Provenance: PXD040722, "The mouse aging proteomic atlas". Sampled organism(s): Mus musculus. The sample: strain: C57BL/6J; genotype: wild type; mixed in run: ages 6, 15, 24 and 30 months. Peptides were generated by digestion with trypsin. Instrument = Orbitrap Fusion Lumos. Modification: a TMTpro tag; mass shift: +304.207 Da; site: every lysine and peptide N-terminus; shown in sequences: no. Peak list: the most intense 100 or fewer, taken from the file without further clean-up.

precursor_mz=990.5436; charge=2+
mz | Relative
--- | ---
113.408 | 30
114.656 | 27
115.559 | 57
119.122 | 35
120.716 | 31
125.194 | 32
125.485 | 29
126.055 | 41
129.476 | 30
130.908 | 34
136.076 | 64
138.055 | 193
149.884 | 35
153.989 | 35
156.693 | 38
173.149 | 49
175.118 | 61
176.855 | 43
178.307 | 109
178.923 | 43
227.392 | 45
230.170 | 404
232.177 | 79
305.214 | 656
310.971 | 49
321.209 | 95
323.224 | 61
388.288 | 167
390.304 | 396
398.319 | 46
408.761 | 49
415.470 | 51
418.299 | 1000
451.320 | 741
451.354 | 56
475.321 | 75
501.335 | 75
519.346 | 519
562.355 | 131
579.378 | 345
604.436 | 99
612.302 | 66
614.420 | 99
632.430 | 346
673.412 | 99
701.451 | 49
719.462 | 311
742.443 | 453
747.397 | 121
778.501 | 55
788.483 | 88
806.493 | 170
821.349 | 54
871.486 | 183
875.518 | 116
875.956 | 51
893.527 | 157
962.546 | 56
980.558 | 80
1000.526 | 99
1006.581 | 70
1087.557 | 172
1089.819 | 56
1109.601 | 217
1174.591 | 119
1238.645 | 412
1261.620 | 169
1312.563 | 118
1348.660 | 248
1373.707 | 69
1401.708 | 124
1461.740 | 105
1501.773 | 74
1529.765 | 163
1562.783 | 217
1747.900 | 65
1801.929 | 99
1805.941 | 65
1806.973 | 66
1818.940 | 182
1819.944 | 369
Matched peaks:
b1	418.30
y1	451.32
whole tag	305.21
b2	519.35
y3	742.44
b9	1238.65
a1	390.30
b3	632.43
y2	579.38
b4	719.46
y9	1348.66
b8	1109.60
y11	1562.78
y4	871.49
y6	1087.56
b5	806.49
y8	1261.62
b11	1529.77
b6	893.53
y2-NH3	562.36
b10	1401.71
y7	1174.59
b6-H2O	875.52
y10	1461.74
a3	604.44
b3-H2O	614.42
y5	1000.53
b5-H2O	788.48
b7	980.56
b2-H2O	501.34
a11	1501.77
a10	1373.71
immonium Y	136.08
b7-H2O	962.55
a5	778.50
b4-H2O	701.45
Best match: ITLSSSSEEYQK
Certainty: 99%
Theoretical neutral mass: 1979.0708 Da
Error: +0.9 ppm
Bond coverage: 11 of 11
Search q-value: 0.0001
Measured neutral mass: 1979.073 Da